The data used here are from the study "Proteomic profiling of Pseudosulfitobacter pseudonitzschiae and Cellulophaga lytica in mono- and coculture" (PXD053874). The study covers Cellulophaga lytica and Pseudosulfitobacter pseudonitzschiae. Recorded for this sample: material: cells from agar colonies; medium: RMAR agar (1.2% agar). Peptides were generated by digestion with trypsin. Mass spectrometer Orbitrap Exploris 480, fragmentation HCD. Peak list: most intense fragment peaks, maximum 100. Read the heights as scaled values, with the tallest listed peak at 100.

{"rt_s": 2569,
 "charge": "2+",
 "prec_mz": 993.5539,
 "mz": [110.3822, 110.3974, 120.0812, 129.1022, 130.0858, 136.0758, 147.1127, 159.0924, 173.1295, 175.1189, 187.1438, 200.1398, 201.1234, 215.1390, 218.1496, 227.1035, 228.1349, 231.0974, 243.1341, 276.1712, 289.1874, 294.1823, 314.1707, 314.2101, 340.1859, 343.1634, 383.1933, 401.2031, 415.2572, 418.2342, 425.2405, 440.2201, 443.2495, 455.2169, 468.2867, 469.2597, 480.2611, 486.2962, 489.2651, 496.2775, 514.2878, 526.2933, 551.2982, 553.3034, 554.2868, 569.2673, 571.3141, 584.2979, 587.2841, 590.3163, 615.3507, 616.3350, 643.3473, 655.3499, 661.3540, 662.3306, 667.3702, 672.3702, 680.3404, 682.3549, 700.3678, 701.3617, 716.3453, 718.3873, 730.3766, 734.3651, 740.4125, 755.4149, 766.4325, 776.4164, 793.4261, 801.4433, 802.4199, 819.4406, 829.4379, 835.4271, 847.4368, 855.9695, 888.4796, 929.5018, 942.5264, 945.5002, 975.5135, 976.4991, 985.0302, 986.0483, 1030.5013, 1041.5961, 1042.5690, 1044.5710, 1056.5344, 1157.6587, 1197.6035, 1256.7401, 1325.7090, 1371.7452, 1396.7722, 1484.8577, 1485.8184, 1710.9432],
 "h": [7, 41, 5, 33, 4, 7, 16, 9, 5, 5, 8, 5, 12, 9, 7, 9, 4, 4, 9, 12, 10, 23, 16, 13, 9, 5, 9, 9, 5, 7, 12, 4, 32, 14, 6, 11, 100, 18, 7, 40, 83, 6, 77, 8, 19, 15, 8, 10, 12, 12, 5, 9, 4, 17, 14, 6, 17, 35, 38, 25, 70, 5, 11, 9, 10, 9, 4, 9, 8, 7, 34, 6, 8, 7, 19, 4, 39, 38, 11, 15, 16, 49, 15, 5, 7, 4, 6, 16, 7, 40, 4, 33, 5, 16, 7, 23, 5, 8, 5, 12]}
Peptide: KFPELDVIVGNIATAEAAK
Est. probability: 99%
Modifications: none; Theoretical neutral mass: 1985.0833 Da; Mass error: +5.0 ppm; Share of listed intensity explained: 35%; Cleavages seen: 16 of 18; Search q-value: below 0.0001; Protein match: Inosine-5'-monophosphate dehydrogenase (guaB, F0RFY9); Precursor neutral mass: 1985.093 Da; Order taken from the database: P3-E4, N11-I12
Ion assignments: 147.1127 -> y1+; 218.1496 -> y2+; 289.1874 -> y3+; 418.2342 -> y4+; 489.2651 -> y5+; 590.3163 -> y6+; 661.3540 -> y7+; 888.4796 -> y9+; 945.5002 -> y10+; 1044.5710 -> y11+; 1157.6587 -> y12+; 1256.7401 -> y13+; 1371.7452 -> y14+; 1484.8577 -> y15+; 1710.9432 -> y17+; 855.9695 -> y17++; 929.5018 -> y18++; 276.1712 -> b2+; 615.3507 -> b5+; 730.3766 -> b6+; 829.4379 -> b7+; 942.5264 -> b8+; 1041.5961 -> b9+; 1396.7722 -> b13+; 129.1022 -> y1-H2O+; 130.0858 -> y1-NH3+; 200.1398 -> y2-H2O+; 201.1234 -> y2-NH3+; 401.2031 -> y4-NH3+; 643.3473 -> y7-H2O+; 740.4125 -> b14-H2O++; 776.4164 -> b15-NH3++; 985.0302 -> parent-NH3++; 340.1859 -> internal PEL; 343.1634 -> internal AEAA; 455.2169 -> internal PELD; 554.2868 -> internal PELDV; 667.3702 -> internal PELDVI; 120.0812 -> imm F